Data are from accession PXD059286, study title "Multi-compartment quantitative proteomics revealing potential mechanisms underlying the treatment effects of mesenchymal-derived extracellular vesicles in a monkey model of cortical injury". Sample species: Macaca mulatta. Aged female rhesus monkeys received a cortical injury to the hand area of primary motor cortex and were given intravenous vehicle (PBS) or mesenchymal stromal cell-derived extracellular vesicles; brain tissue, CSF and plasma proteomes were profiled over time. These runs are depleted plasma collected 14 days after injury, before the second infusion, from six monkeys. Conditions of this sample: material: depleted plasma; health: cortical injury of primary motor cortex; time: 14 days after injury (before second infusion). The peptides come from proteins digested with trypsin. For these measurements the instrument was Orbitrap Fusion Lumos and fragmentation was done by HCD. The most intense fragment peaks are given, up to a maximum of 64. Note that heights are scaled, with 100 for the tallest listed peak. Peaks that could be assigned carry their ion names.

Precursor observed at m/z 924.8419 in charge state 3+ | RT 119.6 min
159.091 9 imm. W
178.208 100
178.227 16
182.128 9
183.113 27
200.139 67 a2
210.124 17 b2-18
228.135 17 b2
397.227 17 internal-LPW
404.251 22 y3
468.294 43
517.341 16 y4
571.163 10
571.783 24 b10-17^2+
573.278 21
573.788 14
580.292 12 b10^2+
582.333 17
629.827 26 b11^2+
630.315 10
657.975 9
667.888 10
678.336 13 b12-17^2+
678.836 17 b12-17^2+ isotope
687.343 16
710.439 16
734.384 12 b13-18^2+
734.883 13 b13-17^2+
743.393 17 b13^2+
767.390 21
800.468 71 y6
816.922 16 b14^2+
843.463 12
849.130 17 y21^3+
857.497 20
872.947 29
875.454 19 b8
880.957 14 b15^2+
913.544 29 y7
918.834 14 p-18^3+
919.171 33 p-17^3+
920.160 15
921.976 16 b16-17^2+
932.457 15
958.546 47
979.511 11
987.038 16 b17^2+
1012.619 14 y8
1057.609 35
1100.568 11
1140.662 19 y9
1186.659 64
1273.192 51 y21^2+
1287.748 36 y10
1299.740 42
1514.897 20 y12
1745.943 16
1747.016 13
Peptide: QVPAHARDFHVNLFQVLPWLKEK
Estimated confidence: very high, 99%
Lower-ranked matches: none
Modifications: none; Monoisotopic mass: 2771.5024 Da; Matched intensity: 51%; Bonds covered: 11 of 22; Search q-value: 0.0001; Neutral mass: 2771.504 Da; Order not fixed by the main ion series: Q1-V2, P3-D8, F9-H10, N12-L13, P18-W19, K21-K23
Probably co-isolated: AGFSWIEVTFKNPPVR (2+), giving y4 468.294, y5 582.333, y7 857.497, y8 958.546, y10 1186.659, y11 1299.740